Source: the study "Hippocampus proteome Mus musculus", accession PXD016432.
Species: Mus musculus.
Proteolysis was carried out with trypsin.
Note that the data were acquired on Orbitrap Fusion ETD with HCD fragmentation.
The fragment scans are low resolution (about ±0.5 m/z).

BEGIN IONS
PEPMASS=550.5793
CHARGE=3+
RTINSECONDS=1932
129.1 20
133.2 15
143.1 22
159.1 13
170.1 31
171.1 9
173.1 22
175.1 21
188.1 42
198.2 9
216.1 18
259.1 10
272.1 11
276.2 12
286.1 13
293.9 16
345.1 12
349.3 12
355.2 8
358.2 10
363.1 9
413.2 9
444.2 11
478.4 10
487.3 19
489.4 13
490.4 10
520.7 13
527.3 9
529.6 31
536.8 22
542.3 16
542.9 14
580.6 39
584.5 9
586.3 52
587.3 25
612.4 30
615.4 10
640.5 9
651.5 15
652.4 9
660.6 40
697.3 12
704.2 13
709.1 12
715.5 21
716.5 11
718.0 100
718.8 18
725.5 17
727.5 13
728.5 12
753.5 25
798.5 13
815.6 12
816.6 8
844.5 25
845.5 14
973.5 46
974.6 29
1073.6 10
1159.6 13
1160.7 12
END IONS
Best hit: (+57.02)-SADC(+57.02)SVEEEPWKR, 80%
Marked peaks:
175.1: y1
489.4: y3
586.3: y4
293.9: y4++
715.5: y5
844.5: y6
973.5: y7
487.3: y7++
536.8: y8++
1159.6: y9
580.6: y9++
660.6: y10++
718.0: y11++
753.5: y12++
216.1: b2
188.1: a2
358.2: y5++ or y8+++
159.1: imm(W)
587.3: y4 isotope
716.5: y5 isotope
845.5: y6 isotope
974.6: y7 isotope